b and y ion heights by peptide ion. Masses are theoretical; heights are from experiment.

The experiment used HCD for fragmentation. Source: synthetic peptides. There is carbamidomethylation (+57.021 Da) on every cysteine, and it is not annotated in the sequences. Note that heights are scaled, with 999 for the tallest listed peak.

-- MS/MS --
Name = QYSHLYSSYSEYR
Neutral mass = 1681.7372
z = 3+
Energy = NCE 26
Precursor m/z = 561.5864
175.1190/35 y1
277.6321/82 y4++
292.1292/21 b2
315.1557/53 b5++
338.1823/298 y2
359.1638/121 y5++
440.2034/24 b7++
467.2249/204 y3
516.2201/27 b4
554.2569/999 y4
629.3042/101 b5
652.7990/27 y10++
696.3149/121 y11++
717.3203/457 y5
777.8466/32 y12++
792.3675/21 b6
804.3522/309 y6
891.3843/535 y7
966.4316/27 b8
1054.4476/184 y8

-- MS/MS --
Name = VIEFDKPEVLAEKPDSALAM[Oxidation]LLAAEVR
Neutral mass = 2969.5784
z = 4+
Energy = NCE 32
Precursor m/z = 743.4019
175.1190/274 y1
213.1598/151 b2
274.1874/227 y2
342.2024/59 b3
403.2299/48 y3
459.7575/31 y8++
474.2671/410 y4
545.3042/999 y5
604.2977/81 b5
658.3882/676 y6
732.3926/51 b6
771.4723/362 y7
829.4454/32 b7
855.9510/39 b15++
899.4671/73 b16++
918.5077/110 y8
934.9857/246 b17++
958.4880/94 b8
991.5277/166 b18++
1027.0463/163 b19++
1057.5564/106 b9
1100.5640/134 b20++
1120.1038/43 y21++
1157.1060/43 b21++
1170.6405/97 b10
1241.6647/65 y23++
1241.6776/65 b11
1370.7202/108 b12
1472.7777/32 y14

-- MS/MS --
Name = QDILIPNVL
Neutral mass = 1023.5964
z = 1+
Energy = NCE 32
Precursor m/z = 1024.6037
132.1019/5 y1
231.1703/17 y2
244.0928/272 b2
345.2133/31 y3
357.1768/999 b3
442.2660/859 y4
470.2609/813 b4
555.3501/162 y5
583.3450/90 b5
893.5091/5 b8

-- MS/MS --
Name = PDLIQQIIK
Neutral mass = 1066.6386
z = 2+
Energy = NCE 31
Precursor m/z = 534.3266
147.1128/395 y1
213.0870/999 b2
260.1969/260 y2
326.1711/711 b3
373.2809/98 y3
428.2867/13 y7++
439.2551/145 b4
501.3395/170 y4
567.3137/90 b5
629.3981/538 y5
695.3723/204 b6
742.4822/468 y6
808.4564/174 b7
855.5662/524 y7
921.5404/61 b8
970.5931/645 y8

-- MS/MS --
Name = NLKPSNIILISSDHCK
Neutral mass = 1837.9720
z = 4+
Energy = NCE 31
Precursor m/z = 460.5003
147.1128/674 y1
228.1343/301 b2
307.1435/204 y2
356.2292/70 b3
367.1503/121 y6++
423.6924/301 y7++
444.2024/231 y3
480.2344/262 y8++
536.7764/105 y9++
540.3140/267 b5
597.3663/999 b11++
646.2614/233 y5
654.3569/929 b6
767.4410/415 b7
846.3774/484 y7
959.4615/182 y8

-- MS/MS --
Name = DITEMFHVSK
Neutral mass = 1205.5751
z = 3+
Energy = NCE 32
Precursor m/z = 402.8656
147.1128/291 y1
229.1183/310 b2
234.1448/618 y2
235.6397/80 y4++
309.1739/103 y5++
330.1660/26 b3
333.2133/502 y3
374.6942/163 y6++
439.2155/64 y7++
470.2722/693 y4
489.7393/149 y8++
617.3406/699 y5
748.3810/999 y6
877.4236/189 y7
978.4713/13 y8

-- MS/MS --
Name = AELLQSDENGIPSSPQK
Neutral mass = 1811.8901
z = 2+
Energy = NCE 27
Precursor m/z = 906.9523
147.1128/14 y1
201.0870/103 b2
275.1714/6 y2
314.1711/262 b3
372.2242/152 y3
427.2551/79 b4
459.2562/49 y4
546.2882/21 y5
555.3137/40 b5
642.3457/21 b6
643.3409/999 y6
693.8284/21 y13++
750.3704/21 y14++
756.4250/20 y7
757.3727/13 b7
806.9125/7 y15++
813.4465/55 y8
871.4338/2 y16++
886.4153/12 b8
927.4894/48 y9
1000.4582/11 b9
1056.5320/41 y10
1057.4796/67 b10
1170.5637/60 b11
1171.5590/85 y11
1258.5909/203 y12
1354.6486/2 b13
1386.6495/105 y13
1441.6805/4 b14
1499.7336/24 y14
1612.8177/4 y15